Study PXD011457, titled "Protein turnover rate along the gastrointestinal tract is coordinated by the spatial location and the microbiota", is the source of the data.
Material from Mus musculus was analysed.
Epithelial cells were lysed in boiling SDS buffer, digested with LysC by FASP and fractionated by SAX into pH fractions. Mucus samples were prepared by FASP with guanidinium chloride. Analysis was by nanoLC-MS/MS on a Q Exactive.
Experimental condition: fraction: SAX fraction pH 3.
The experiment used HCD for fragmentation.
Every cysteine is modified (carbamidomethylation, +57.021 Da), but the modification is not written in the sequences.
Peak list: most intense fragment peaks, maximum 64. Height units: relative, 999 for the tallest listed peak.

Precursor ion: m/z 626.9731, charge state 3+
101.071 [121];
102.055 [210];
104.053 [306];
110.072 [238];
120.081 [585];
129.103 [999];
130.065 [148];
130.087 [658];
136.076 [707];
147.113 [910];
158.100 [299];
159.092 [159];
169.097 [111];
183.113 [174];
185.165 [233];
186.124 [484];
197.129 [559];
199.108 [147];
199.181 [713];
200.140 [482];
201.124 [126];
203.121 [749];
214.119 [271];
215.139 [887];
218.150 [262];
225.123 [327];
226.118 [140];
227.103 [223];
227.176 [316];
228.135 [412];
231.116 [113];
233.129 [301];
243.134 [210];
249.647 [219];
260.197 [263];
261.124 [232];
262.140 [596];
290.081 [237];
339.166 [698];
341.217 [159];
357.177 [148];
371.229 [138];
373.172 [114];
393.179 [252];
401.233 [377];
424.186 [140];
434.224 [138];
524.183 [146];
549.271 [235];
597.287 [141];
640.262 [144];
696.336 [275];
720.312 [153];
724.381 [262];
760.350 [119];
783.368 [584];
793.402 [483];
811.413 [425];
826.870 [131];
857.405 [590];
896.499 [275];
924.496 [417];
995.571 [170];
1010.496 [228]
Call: ILNVVGMRCEWQMDK, near certain
Modified residues: only the fixed ones | Calculated mass: 1877.8950 Da | Precursor mass error: +1.3 ppm | Matched intensity: 28% | Bond coverage: 7 of 14 | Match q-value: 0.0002 | Taxon: Mus musculus | Order not fixed by the main ion series: V5-W11
Matched peaks:
101.071 [121] imm. Q;
102.055 [210] imm. E;
104.053 [306] imm. M;
110.072 [238] ?;
120.081 [585] ?;
129.103 [999] y1-H2O;
130.065 [148] ?;
130.087 [658] y1-NH3;
136.076 [707] ?;
147.113 [910] y1;
158.100 [299] ?;
159.092 [159] imm. W;
169.097 [111] ?;
183.113 [174] ?;
185.165 [233] ?;
186.124 [484] ?;
197.129 [559] ?;
199.108 [147] ?;
199.181 [713] a2;
200.140 [482] ?;
201.124 [126] ?;
203.121 [749] ?;
214.119 [271] ?;
215.139 [887] ?;
218.150 [262] ?;
225.123 [327] ?;
226.118 [140] ?;
227.103 [223] ?;
227.176 [316] b2;
228.135 [412] ?;
231.116 [113] ?;
233.129 [301] ?;
243.134 [210] ?;
249.647 [219] ?;
260.197 [263] ?;
261.124 [232] y4 2+;
262.140 [596] y2;
290.081 [237] ?;
339.166 [698] ?;
341.217 [159] b3;
357.177 [148] ?;
371.229 [138] ?;
373.172 [114] ?;
393.179 [252] y3;
401.233 [377] ?;
424.186 [140] ?;
434.224 [138] ?;
524.183 [146] ?;
549.271 [235] ?;
597.287 [141] ?;
640.262 [144] ?;
696.336 [275] ?;
720.312 [153] y11 2+;
724.381 [262] ?;
760.350 [119] ?;
783.368 [584] ?;
793.402 [483] ?;
811.413 [425] ?;
826.870 [131] y13 2+;
857.405 [590] ?;
896.499 [275] ?;
924.496 [417] ?;
995.571 [170] ?;
1010.496 [228] ?
Likely also present: RMLPPESLVPYYTDAK/3 at m/z 627.33, with y2 218.15, b3 401.23, y4 434.22, y5 597.29, b6 724.38, y6 760.35, b7 811.41, y7 857.41, b8 924.50